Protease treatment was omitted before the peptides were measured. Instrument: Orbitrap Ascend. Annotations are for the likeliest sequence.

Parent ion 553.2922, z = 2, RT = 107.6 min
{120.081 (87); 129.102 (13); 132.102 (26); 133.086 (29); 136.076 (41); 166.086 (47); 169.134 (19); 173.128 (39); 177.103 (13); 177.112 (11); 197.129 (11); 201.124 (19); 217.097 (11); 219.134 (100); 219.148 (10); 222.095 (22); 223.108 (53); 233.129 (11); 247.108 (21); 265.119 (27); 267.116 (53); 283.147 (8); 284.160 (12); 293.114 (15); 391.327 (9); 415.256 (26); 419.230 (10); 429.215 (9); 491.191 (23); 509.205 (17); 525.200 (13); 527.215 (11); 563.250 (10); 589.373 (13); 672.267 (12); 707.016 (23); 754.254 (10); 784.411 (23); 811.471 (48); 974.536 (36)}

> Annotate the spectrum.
{"immonium F": 120.081, "immonium Y": 136.076, "y1": 166.086, "y2": 223.108, "a2": 267.116, "b6": 784.411, "y7": 811.471, "y8": 974.536}

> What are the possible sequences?
MYTKLFVGF (almost certain)

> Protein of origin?
Sphingomyelin phosphodiesterase 4 (SMPD4, Q9NXE4), residues 479 to 487.